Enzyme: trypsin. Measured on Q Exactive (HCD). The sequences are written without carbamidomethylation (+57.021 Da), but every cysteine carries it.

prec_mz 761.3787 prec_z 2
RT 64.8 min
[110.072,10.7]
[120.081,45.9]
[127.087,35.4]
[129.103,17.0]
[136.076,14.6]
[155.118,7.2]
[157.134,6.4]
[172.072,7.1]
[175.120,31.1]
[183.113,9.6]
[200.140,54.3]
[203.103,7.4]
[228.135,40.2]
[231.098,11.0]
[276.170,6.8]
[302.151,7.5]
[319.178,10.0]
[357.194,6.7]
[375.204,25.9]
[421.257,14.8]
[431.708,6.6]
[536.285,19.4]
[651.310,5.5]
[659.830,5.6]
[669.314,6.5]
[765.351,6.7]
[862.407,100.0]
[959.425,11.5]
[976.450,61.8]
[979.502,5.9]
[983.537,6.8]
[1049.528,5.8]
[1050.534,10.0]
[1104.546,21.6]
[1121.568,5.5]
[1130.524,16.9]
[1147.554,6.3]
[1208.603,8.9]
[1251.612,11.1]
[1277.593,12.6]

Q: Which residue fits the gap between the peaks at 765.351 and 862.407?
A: The spacing of 97.056 matches proline (P), whose residue mass is 97.053.

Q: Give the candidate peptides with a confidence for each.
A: NLFK[+43.0058]NPNDDFVR [90%]

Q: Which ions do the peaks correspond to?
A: 175.120 (y1 +R), 421.257 (y3 +FV), 536.285 (y4 +D), 651.310 (y5 +D), 765.351 (y6 +N), 862.407 (y7 +P), 431.708 (y7^2), 976.450 (y8 +N), 1147.554 (y9 +K[+43.0058]), 228.135 (b2 +NL), 375.204 (b3 +F), 959.425 (y8-NH3), 1130.524 (y9-NH3), 1277.593 (y10-NH3), 357.194 (b3-H2O), 200.140 (a2), 319.178 (internal FK[+43.0058]), 120.081 (immonium F)

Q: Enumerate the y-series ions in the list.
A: y1, y3, y4, y5, y6, y7, y8 and y9.

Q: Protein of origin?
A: Type I restriction enzyme R protein N-terminal domain-containing protein (HNP86_001061, A0A7J9S0E9), residues 181 to 192 (other genes whose proteins hold it: 3).

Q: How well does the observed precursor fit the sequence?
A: By calculation the m/z is 761.3759, which means an error of +3.7 ppm.

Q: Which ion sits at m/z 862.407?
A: m/z 862.407 is identified as y7, representing the last 7 residues (PNDDFVR), charge 1+.